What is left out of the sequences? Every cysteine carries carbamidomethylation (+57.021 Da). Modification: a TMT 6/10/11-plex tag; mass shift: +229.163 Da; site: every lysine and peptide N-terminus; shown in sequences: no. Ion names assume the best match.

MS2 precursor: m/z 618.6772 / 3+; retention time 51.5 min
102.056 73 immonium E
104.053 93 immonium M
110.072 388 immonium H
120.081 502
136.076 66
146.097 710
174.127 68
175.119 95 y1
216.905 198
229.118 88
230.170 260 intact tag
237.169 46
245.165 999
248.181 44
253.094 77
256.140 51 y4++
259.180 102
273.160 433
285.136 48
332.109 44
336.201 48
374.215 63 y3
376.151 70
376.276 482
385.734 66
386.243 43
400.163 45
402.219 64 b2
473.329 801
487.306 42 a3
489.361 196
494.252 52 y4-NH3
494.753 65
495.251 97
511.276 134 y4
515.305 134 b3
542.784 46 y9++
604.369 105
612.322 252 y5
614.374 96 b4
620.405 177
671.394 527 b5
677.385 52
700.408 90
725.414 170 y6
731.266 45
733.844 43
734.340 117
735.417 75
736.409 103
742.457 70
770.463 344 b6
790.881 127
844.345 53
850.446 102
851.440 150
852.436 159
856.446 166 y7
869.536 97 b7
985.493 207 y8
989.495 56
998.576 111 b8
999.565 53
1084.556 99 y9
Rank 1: GDLVGVVEMLTHQAR (0.99)
Modified residues: only the fixed ones
Elemental formula: C77[13C]4H137N22[15N]O24S
Calculated monoisotopic mass: 1853.0032 Da
Precursor error: +3.5 ppm
Backbone bonds with an ion: 12 of 14
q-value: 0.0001
Source protein: Patatin-like phospholipase domain-containing protein 7 (Pnpla7, Q5BK26)
Order not shown by the fragments: G1-D2, Q13-A14

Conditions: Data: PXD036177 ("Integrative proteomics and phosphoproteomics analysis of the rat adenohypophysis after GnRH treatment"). Origin (species): Rattus norvegicus. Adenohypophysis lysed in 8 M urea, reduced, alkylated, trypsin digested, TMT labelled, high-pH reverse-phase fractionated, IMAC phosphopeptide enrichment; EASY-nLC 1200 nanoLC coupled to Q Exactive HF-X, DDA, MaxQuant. Experimental condition: material: adenohypophysis; multiplexed conditions: negative control and GnRH (gonadorelin) treated. The protease used was trypsin. Fragmentation used: HCD.